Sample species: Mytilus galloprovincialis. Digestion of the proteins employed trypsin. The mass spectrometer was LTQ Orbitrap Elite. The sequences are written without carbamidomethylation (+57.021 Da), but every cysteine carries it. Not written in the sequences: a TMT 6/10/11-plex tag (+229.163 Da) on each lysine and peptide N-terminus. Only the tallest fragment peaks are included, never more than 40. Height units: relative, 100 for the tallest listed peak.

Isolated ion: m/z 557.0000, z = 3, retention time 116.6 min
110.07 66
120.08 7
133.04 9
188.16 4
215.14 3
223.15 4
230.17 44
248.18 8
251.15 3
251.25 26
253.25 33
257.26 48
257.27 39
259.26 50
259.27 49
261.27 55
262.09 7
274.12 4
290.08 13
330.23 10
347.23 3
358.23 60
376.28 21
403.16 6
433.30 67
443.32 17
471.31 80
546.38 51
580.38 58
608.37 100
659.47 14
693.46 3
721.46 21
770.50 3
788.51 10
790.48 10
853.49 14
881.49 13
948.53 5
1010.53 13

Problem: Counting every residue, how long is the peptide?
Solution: Length: 10 residues.

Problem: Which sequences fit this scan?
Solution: QIHLCEIIGK (0.99)

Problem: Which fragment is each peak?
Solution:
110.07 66 imm H
120.08 7 unassigned
133.04 9 imm C(cam)
188.16 4 unassigned
215.14 3 unassigned
223.15 4 int(IH-CO)
230.17 44 cleaved tag
248.18 8 unassigned
251.15 3 int(IH)
251.25 26 unassigned
253.25 33 unassigned
257.26 48 unassigned
257.27 39 unassigned
259.26 50 unassigned
259.27 49 unassigned
261.27 55 unassigned
262.09 7 int(CE-CO)
274.12 4 int(LC)
290.08 13 int(CE)
330.23 10 y4^2
347.23 3 unassigned
358.23 60 b1
376.28 21 y1
403.16 6 int(LCE)
433.30 67 y2
443.32 17 a2
471.31 80 b2
546.38 51 y3
580.38 58 a3
608.37 100 b3
659.47 14 y4
693.46 3 a4
721.46 21 b4
770.50 3 y5-H2O
788.51 10 y5
790.48 10 unassigned
853.49 14 a5
881.49 13 b5
948.53 5 y6
1010.53 13 b6

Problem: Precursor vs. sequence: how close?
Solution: Theoretical m/z = 557.0006, thus error = -1.0 ppm.

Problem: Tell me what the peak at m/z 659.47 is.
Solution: m/z 659.47: y4, the last 4 residues (IIGK), charge 1+.

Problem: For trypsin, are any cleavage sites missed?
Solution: No.

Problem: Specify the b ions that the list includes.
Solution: b1, b2, b3, b4, b5 and b6.